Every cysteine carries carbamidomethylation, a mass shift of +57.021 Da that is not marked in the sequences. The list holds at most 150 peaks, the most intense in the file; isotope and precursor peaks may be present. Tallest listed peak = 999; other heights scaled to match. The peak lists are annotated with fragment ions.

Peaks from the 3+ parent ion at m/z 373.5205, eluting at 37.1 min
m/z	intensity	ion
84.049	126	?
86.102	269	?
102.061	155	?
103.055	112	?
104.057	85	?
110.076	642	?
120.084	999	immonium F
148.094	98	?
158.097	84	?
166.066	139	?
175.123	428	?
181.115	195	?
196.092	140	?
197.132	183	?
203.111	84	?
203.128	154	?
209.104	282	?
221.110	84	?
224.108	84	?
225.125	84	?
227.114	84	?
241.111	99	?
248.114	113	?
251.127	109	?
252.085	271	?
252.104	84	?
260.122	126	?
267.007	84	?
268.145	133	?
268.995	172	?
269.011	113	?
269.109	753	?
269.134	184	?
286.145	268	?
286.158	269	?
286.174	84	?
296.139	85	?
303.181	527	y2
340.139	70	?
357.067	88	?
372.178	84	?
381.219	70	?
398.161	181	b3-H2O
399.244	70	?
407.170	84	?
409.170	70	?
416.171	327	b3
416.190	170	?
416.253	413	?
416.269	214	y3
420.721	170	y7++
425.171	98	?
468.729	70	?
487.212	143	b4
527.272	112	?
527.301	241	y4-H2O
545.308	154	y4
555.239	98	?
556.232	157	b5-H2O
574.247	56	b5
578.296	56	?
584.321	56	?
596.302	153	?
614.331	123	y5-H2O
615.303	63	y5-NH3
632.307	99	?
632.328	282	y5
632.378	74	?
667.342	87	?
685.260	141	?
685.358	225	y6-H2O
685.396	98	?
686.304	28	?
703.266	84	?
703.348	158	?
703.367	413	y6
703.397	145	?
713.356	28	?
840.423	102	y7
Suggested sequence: FMHASELQR 99%
Formula: C48H75N15O14S | Theoretical neutral mass: 1117.5339 Da | Precursor mass error: +5.2 ppm | Explained intensity: 32% | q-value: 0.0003 | Protein: UDP-N-acetylglucosamine 1-carboxyvinyltransferase (murA, P56189) | Organism: Helicobacter pylori | Order taken from the database: F1-M2, Q8-R9

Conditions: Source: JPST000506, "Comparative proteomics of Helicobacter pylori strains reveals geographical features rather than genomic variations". Experimental condition: organism: Helicobacter pylori. Enzymatic digestion was performed using trypsin.